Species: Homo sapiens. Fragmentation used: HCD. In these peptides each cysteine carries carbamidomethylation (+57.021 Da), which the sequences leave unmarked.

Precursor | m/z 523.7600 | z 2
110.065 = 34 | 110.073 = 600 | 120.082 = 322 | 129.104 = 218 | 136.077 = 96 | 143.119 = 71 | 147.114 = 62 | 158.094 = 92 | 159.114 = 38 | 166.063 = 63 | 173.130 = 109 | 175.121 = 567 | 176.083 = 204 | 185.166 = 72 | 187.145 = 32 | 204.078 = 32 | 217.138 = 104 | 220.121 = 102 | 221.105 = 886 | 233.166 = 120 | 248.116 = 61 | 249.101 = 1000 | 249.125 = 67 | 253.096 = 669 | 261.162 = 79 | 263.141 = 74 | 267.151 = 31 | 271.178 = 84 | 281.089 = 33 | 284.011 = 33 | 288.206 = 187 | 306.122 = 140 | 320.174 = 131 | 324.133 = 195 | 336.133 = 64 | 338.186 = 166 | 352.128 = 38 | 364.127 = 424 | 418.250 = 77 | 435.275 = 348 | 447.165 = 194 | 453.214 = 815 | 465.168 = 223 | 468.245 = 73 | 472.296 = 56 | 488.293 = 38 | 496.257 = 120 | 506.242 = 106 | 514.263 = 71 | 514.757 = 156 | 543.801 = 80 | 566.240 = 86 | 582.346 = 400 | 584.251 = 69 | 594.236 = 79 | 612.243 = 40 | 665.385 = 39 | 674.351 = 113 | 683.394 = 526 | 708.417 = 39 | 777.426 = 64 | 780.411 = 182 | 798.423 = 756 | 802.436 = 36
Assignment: (pyro)-QHDTFFLR [confident]
Chemical formula: C49H67N13O13 | Monoisotopic mass: 1045.4981 Da | Precursor mass error: +7.0 ppm | Intensity explained: 67% | Cleavages seen: 7 of 7 | Source protein: Phenylalanine--tRNA ligase alpha subunit (FARSA, Q9Y285) | Species: Homo sapiens | Stretches of unproven order: none
Assignments:
175.121  y1
288.206  y2
435.275  y3
582.346  y4
683.394  y5
798.423  y6
468.245  y7^2
249.101  b2
364.127  b3
612.243  b5
158.094  y1-NH3
271.178  y2-NH3
418.250  y3-NH3
665.385  y5-H2O
780.411  y6-H2O
447.165  b4-H2O
594.236  b5-H2O
221.105  a2
336.133  a3
584.251  a5
514.757  parent-H2O^2
233.166  FL-CO internal
249.125  TF internal
253.096  HD internal
261.162  FL internal
110.073  imm(H)
120.082  imm(F)